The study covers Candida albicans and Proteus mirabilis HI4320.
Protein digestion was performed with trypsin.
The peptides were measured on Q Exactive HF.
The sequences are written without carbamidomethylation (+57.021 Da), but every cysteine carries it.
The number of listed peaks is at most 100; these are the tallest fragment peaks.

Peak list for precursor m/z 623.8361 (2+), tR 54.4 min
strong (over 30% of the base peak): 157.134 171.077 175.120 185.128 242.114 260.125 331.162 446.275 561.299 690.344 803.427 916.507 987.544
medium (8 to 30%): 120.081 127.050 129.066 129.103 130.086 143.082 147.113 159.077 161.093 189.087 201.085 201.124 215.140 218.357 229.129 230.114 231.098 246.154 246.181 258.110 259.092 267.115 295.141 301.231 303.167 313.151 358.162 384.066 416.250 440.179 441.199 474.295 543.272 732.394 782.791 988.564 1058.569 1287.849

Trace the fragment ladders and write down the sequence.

Precursor m/z = 623.8361, charge = 2+, neutral mass = 1245.658 Da.

y series from the C-terminal end, starting value H2O + H+ (19.018):
y1 175.120: +156.102 = R
y2 246.154: +71.034 = A
y4 446.275: +200.121 = a gap that fits L/I + S, or T + V (order open)
y5 561.299: +115.024 = D
y6 690.344: +129.045 = E
y7 803.427: +113.083 = L/I
y8 916.507: +113.080 = L/I
y9 987.544: +71.037 = A
y10 1058.569: +71.025 = A
Remaining mass between the last y ion and MH+: 188.10 = a gap that fits S + T (order open)

From the N-terminus, the b series, with one proton (1.007) as its origin:
b2 189.087: +188.080 = a gap that fits G + M, or S + T (order open)
b3 260.125: +71.038 = A
b4 331.162: +71.037 = A

Result: <gap 188.080>AALLED<gap 200.121>AR, incomplete where a mass is shown. L is written for L/I.

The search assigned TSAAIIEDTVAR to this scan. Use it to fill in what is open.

The gap of 188.080 is TS, calculated 188.080.
The gap of 200.121 is TV, calculated 200.116.
Its calculated mass is 1245.656 Da, and the precursor gives 1245.658.

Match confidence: confident
Peak identities: 143.082 internal AA | 157.134 internal AI-CO | 159.077 internal SA | 161.093 a2 | 171.077 b2-H2O | 175.120 y1 | 185.128 internal AI | 189.087 b2 | 201.124 internal TV | 229.129 y2-NH3 | 230.114 internal SAA | 242.114 b3-H2O | 246.154 y2 | 260.125 b3 | 303.167 a4 | 313.151 b4-H2O | 331.162 b4 | 358.162 internal IED | 446.275 y4 | 561.299 y5 | 690.344 y6 | 803.427 y7 | 916.507 y8 | 987.544 y9 | 1058.569 y10